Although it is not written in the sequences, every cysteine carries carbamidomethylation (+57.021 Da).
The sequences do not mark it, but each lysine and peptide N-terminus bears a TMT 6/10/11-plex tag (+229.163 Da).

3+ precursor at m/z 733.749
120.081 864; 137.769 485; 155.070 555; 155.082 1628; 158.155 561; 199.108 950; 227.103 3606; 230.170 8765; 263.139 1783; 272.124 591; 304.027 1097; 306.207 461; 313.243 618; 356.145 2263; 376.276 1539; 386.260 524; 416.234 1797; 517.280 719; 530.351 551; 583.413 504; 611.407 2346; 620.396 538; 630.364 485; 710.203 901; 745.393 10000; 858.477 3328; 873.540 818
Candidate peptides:
1) ADTLDLPEELPGVKPF (99%)
Cleavages seen: 8 of 15; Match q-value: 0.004; Protein match: Methylmalonyl-CoA mutase, mitochondrial (Mmut, P16332); Location: 74-89; Peptide ends: one end was not made by the enzyme; Order not fixed by the main ion series: A1-D2, P7-L10, P11-V13, P15-F16
Peak assignments: y2 (263.139), y3 (620.396), y6 (873.540), b2 (416.234), b3 (517.280), b4 (630.364), b5 (745.393), b6 (858.477), internal PG (155.082), internal PE-CO (199.108), internal PE (227.103), internal PEE (356.145), internal PGVK (611.407), immonium F (120.081), intact tag (230.170)

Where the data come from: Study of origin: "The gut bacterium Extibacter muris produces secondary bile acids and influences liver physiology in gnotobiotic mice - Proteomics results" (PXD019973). This one is from Mus musculus. Sample conditions: material: liver. enzyme=trypsin. Spectra from Q Exactive HF.